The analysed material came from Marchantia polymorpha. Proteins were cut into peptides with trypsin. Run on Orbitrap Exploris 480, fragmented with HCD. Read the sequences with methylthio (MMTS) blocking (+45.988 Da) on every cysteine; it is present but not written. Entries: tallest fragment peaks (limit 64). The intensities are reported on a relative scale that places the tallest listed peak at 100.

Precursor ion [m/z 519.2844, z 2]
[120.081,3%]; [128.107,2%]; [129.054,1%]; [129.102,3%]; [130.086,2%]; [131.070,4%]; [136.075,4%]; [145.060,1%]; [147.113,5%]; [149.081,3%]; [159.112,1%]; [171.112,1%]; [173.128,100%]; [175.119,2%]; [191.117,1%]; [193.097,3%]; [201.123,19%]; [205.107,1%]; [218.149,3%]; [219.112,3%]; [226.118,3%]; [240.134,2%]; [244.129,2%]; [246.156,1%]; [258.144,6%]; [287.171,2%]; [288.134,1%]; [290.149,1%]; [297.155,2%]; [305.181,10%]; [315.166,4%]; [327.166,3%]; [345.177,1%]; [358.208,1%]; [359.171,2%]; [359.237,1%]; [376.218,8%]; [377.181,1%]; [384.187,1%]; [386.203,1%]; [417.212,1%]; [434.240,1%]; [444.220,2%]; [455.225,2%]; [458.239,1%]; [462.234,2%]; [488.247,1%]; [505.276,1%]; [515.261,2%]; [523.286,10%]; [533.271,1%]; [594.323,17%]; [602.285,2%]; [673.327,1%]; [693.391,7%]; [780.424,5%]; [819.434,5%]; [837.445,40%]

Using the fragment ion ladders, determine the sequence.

Converting the precursor at m/z 519.2844 (2+) to neutral mass gives 1036.554 Da.

y ladder from the C-terminus, baseline water + proton = 19.018:
y1 147.113: +128.095 = K
y2 218.149: +71.036 = A
y3 305.181: +87.032 = S
y4 376.218: +71.037 = A
y5 523.286: +147.068 = F
y6 594.323: +71.037 = A
y7 693.391: +99.068 = V
y8 780.424: +87.033 = S
y9 837.445: +57.021 = G
Gap between the last y ion and the whole peptide (MH+): 200.12 = tentatively L/I + S, or T + V, order unknown

b ladder as read from the N-terminus, with a proton (1.007) as the base:
b2 201.123: +200.116 = tentatively L/I + S, or T + V, order unknown
b3 258.144: +57.021 = G
b4 345.177: +87.033 = S

Partial sequence: <gap 200.116>GSVAFASAK.

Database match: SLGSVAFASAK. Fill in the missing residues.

SL accounts for the 200.116 gap (calc. 200.116).
The peptide's calculated mass is 1036.555 Da.

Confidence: 0.99
Annotation: 147.11 -> y1; 218.15 -> y2; 305.18 -> y3; 376.22 -> y4; 523.29 -> y5; 594.32 -> y6; 693.39 -> y7; 780.42 -> y8; 837.45 -> y9; 201.12 -> b2; 258.14 -> b3; 345.18 -> b4; 129.10 -> y1-H2O; 130.09 -> y1-NH3; 287.17 -> y3-H2O; 358.21 -> y4-H2O; 505.28 -> y5-H2O; 819.43 -> y9-H2O; 240.13 -> b3-H2O; 327.17 -> b4-H2O; 173.13 -> a2; 145.06 -> internal-GS; 171.11 -> internal-LG; 191.12 -> internal-AF-CO; 219.11 -> internal-AF; 226.12 -> internal-GSV-H2O; 244.13 -> internal-GSV; 290.15 -> internal-AFA; 315.17 -> internal-GSVA; 377.18 -> internal-AFAS; 120.08 -> imm(F)